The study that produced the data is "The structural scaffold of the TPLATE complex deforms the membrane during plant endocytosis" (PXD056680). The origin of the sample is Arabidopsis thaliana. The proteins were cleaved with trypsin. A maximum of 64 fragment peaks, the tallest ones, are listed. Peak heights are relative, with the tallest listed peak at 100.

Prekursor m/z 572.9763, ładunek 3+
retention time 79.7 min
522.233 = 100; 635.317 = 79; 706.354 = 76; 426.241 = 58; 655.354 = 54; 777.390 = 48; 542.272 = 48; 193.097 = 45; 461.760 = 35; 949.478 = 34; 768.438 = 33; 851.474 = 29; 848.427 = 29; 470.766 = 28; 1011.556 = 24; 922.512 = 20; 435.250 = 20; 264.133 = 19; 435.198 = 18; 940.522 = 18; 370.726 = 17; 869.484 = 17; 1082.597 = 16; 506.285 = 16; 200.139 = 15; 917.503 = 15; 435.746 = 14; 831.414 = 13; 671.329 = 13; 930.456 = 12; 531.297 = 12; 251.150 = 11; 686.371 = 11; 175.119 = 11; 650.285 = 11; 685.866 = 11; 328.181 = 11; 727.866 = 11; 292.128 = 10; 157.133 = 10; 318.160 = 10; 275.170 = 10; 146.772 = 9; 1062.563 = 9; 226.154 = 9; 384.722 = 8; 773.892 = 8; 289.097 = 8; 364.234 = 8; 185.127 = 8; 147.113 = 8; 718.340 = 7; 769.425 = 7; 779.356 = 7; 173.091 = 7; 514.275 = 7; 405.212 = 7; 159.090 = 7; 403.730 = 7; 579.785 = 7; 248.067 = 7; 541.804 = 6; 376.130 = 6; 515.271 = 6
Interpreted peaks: y_4+ at 522.233, y_5+ at 635.317, y_6+ at 706.354, b_7-H2O++ at 426.241, b_5+ at 655.354, y_7+ at 777.390, b_4+ at 542.272, a_1+ at 193.097, b_8-H2O++ at 461.760, y_9+ at 949.478, b_6+ at 768.438, b_7-H2O+ at 851.474, y_8+ at 848.427, b_8++ at 470.766, b_9+ at 1011.556, b_8-H2O+ at 922.512, b_7++ at 435.250, a_2+ at 264.133, y_3+ at 435.198, b_8+ at 940.522, b_7+ at 869.484, b_10+ at 1082.597, b_9++ at 506.285, int. IH at 251.150, b_5++ at 328.181, b_2+ at 292.128, int. AI-CO at 157.133, y_5++ at 318.160, y_2+ at 275.170, y_10+ at 1062.563, b_6++ at 384.722, int. C(+57.02)Q at 289.097, int. IHL at 364.234, int. AI at 185.127, y_1+ at 147.113, int. TA at 173.091, a_4+ at 514.275, b_3+ at 405.212, int. SC(+57.02) at 248.067, b_10++ at 541.804, int. SC(+57.02)Q at 376.130
Peptide candidates:
#1 (+57.02)-YAIHLITAAALSC(+57.02)QK | tentative, 50%
#2 YAIH(+57.02)LITAAALSC(+57.02)QK | speculative, 5%
Same sequence; the site is what is uncertain.